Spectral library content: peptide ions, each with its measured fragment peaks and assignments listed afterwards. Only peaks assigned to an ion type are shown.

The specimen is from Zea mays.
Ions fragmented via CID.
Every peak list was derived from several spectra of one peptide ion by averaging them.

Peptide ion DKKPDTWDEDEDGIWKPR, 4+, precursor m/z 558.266
```
[586.337,100] <y4>
[756.442,34] <y6>
[400.259,33] <y3>
[272.167,23] <y2>
[622.788,23] <y10^2>
[871.461,22] <y7>
[685.339,22] <b6>
[613.783,16] <y10-H2O^2>
[667.333,15] <b6-H2O>
[699.421,14] <y5>
[500.759,14] <y8^2>
[584.292,13] <b5>
[1000.506,12] <y8>
[615.758,11] <b10^2>
[766.303,11] <b13^2>
[1115.536,8] <y9>
```
Match confidence: 99%

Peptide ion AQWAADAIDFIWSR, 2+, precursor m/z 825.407
```
[823.398,100] <y6>
[1193.581,79] <y10>
[936.482,70] <y7>
[1122.543,69] <y9>
[1007.518,62] <y8>
[457.211,60] <b4>
[726.349,56] <y12^2 isotope>
[1264.616,53] <y11>
[386.175,53] <b3>
[725.849,48] <y12^2>
[448.222,48] <y3>
[708.372,43] <y5>
[714.310,43] <b7>
[528.248,35] <b5>
[561.306,30] <y4>
[444.180,25] <int WAAD>
[1450.697,22] <y12>
[643.274,22] <b6>
[717.337,20] <y12-NH3^2>
[817.387,15] <precursor-NH3^2 isotope>
[816.888,14] <precursor-NH3^2>
[500.251,13] <a5>
[780.865,10] <y13-H2O^2>
```
Match confidence: 99%

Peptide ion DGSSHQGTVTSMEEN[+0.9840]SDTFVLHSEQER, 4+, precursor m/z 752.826
```
[781.849,100] <y13^2>
[846.369,95] <y14^2>
[910.882,80] <y15^2>
[869.362,52] <b9>
[770.292,42] <b8>
[1039.427,40] <b11-H2O>
[976.410,39] <y16^2>
[1057.434,38] <b11>
[586.237,34] <b12-NH3^2>
[785.344,34] <y6>
[901.881,33] <y15-H2O^2>
[520.217,31] <b11-H2O^2>
[648.287,28] <y5>
[837.372,27] <y14-H2O^2>
[659.261,22] <b13^2>
[623.314,21] <y10^2>
[851.349,21] <b9-H2O>
[724.832,21] <y12^2 isotope>
[1019.924,21] <y17^2>
[499.251,20] <y8^2>
[970.410,20] <b10>
[485.702,19] <b10^2>
[529.223,19] <b11^2>
[477.203,18] <b10-NH3^2>
[837.857,17] <y14-NH3^2>
[724.329,17] <y12^2>
[612.226,15] <b6>
[772.848,12] <y13-H2O^2>
[723.780,11] <b14^2>
[681.322,11] <y11^2 isotope>
[385.656,10] <b8^2>
[953.400,10] <b10-NH3>
[680.816,9] <y11^2>
[561.251,9] <y4>
[898.435,9] <y7>
[669.249,4] <b7>
```
Match confidence: 99%